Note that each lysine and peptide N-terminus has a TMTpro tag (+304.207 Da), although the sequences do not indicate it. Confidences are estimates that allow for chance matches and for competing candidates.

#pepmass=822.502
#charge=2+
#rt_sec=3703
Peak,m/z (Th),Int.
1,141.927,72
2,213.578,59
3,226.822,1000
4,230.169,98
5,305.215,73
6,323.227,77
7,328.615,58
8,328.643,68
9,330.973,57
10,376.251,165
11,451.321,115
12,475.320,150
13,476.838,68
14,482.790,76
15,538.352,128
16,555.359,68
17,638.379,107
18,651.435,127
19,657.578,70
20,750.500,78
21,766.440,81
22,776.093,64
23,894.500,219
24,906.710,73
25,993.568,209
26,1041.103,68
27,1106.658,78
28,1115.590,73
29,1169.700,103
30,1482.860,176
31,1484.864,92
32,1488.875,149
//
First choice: AVYQQVISK - confident, 99%
Modifications: only the fixed ones | Formula: C63[13C]14H128N14[15N]4O20 | Share of listed intensity explained: 37% | Bonds covered: 8 of 8
Peak annotations:
451.32  y1+
538.35  y2+
651.44  y3+
750.50  y4+
376.25  b1+
475.32  b2+
638.38  b3+
766.44  b4+
894.50  b5+
993.57  b6+
1106.66  b7+
305.22  tag ion

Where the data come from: Protease for the digest: trypsin. Instrument used: Orbitrap Fusion Lumos.